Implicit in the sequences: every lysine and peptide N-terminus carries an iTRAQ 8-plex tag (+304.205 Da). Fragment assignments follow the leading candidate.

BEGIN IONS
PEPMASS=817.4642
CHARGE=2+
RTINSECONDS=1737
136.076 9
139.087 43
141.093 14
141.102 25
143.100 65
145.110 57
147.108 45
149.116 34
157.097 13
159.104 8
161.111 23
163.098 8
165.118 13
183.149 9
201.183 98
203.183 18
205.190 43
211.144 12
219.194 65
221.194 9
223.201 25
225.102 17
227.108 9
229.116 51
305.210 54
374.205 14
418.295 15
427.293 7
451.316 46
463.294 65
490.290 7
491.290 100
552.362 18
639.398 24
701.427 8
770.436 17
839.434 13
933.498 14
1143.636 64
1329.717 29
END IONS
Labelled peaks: 451.316 -> y1 +K | 552.362 -> y2 +T | 639.398 -> y3 +S | 770.436 -> y4 +M | 933.498 -> y5 +Y | 1143.636 -> y7 +PL | 491.290 -> b1 +W | 701.427 -> b3 +PL | 463.294 -> a1 | 374.205 -> int. PLY | 136.076 -> imm Y | 305.210 -> cleaved tag
Putative peptide: WPLYMSTK (confidence 0.99)
Modified residues: only the fixed ones; Elemental formula: C63[13C]14H120N16[15N]2O18S; Precursor error: -1.3 ppm; Intensity explained: 36%; Neutral mass: 1632.914 Da; Residues the ladder does not order: P2-L3

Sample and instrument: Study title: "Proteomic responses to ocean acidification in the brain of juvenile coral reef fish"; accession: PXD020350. Sample origin: Acanthochromis polyacanthus. Experimental condition: material: whole brain; time: juvenile, 5 weeks old; extract: protein, tryptic peptides, SCX fractionated; mixed channels: control and elevated CO2 (short-term, long-term, inter-generational) for sensitive and tolerant parental phenotypes. The digestion used trypsin. What were the spectra measured on? Q Exactive HF.